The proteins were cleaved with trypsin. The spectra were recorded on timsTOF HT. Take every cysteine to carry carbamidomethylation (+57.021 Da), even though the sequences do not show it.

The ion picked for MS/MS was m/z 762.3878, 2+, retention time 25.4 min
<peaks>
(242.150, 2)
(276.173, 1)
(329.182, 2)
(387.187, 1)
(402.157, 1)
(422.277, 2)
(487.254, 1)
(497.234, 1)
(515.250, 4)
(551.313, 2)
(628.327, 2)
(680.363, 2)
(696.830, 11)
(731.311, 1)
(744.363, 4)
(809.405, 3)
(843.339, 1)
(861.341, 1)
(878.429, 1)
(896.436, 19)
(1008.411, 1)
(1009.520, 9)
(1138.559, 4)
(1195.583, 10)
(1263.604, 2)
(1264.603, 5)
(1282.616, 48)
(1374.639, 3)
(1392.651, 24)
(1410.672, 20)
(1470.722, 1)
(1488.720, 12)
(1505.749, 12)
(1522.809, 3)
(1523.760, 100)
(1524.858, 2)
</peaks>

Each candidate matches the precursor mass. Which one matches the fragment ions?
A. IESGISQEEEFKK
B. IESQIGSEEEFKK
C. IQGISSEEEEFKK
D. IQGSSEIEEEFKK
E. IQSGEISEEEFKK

IQSGEISEEEFKK, option E. The number of matched b and y ions is 6 for A, 7 for B, 7 for C, 8 for D and 14 for E.

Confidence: 0.99
Identified fragments: b2 (242.150); int(FK) (276.173); b3 (329.182); int(SGEI) (387.187); y3 (422.277); a5 (487.254); b5-H2O (497.234); b5 (515.250); y4 (551.313); b6 (628.327); y5 (680.363); y12-H2O 2+ (696.830); y6 (809.405); y7-H2O (878.429); y7 (896.436); y8 (1009.520); y9 (1138.559); y10 (1195.583); y11-H2O (1264.603); y11 (1282.616); y12 (1410.672); precursor (1523.760)